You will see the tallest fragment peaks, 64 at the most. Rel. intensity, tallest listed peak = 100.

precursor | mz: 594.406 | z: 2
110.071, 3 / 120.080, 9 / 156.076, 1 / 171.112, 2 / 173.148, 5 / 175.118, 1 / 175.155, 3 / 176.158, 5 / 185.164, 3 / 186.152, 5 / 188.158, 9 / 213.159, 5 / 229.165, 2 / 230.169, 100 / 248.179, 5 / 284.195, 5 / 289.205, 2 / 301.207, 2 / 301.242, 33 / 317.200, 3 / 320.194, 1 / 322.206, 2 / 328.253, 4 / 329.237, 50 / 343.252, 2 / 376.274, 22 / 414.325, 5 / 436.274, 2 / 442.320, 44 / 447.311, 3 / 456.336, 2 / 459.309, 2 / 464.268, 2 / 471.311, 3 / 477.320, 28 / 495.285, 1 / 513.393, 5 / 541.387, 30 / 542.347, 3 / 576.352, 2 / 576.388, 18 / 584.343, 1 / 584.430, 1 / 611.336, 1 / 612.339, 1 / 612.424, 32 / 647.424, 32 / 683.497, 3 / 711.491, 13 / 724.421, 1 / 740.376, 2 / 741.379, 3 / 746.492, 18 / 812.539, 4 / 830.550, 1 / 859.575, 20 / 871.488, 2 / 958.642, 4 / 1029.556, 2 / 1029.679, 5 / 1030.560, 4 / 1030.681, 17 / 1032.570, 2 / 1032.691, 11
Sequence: (tmt)-VLVAVTK(tmt) - firm, 99%
Modified residues: a TMT 6/10/11-plex tag on the N-terminus and a TMT 6/10/11-plex tag on K7
Precursor neutral mass: 1186.797 Da
Matched peaks:
| m/z | ion |
|---|---|
| 230.169 | whole tag |
| 329.237 | b1 |
| 442.320 | b2 |
| 301.242 | a1 |
| 612.424 | b4 |
| 647.424 | y4 |
| 541.387 | b3 |
| 477.320 | y2 |
| 376.274 | y1 |
| 859.575 | y6 |
| 576.388 | y3 |
| 746.492 | y5 |
| 711.491 | b5 |
| 513.393 | a3 |
| 213.159 | int. LV |
| 414.325 | a2 |
| 284.195 | int. LVA |
| 812.539 | b6 |
| 185.164 | int. LV-CO |
| 683.497 | a5 |
| 171.112 | int. VA |
| 459.309 | y2-H2O |
| 584.430 | a4 |

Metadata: Cleaved with trypsin. Frag. method: HCD.